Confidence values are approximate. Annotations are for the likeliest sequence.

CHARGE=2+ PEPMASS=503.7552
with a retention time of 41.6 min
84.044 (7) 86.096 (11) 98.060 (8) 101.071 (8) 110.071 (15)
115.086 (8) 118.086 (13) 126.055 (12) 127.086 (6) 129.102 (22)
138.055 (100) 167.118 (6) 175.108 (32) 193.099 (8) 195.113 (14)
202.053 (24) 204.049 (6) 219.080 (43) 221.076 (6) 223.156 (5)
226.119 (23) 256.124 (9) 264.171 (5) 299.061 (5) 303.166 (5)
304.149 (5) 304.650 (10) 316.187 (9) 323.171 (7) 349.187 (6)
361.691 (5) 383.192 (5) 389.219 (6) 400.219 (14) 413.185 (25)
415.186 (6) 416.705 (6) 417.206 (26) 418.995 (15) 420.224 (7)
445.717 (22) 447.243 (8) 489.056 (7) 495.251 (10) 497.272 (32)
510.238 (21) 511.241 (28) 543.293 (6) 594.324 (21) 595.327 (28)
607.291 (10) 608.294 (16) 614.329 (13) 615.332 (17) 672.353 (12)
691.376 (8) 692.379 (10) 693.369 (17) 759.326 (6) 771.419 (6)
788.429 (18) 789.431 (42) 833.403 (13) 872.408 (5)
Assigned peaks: [(84.04, "imm Q-17"), (101.07, "imm Q"), (118.09, "y1"), (175.11, "y2"), (219.08, "b2"), (303.17, "y3"), (323.17, "internal PPQ"), (349.19, "b4-64"), (383.19, "y4-17"), (389.22, "internal PPPP"), (400.22, "y4"), (413.19, "b4"), (420.22, "internal PPPQ"), (497.27, "y5"), (510.24, "b5"), (543.29, "b6-64"), (594.32, "y6"), (607.29, "b6"), (614.33, "internal PPPPPQ"), (691.38, "y7"), (788.43, "y8")]
Potential peptides:
#1 AM(+15.99)PPPPPQGV (99%)
Modified residues: oxidation on M2
Formula: C45H71N11O13S
Calculated mass: 1005.4954 Da
Bond coverage: 8 of 9
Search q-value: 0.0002
From protein: Double-strand-break repair protein rad21 homolog (RAD21, O60216)
Residues: 467-476
Taxon: Homo sapiens
Stretches of unproven order: A1-M2

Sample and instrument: Sample organism: Homo sapiens. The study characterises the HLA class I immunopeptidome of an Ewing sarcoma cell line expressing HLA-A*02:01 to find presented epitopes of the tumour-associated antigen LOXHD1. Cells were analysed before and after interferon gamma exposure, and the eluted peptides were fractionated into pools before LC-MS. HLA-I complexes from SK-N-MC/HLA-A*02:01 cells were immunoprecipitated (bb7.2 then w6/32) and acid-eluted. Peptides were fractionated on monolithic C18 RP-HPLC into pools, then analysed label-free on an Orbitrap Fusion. Sample details: run type: fraction series; strain: SK-N-MC expressing HLA-A*02:01; material: cells; health: Ewing sarcoma; treatment: interferon gamma; dose: 100 IU/mL; time: 24 h; extract: HLA class I peptides (bb7.2 immunoprecipitation); fraction: 3. Undigested sample; no protease applied. The fragmentation method was HCD, and the measurements were made on Orbitrap Fusion.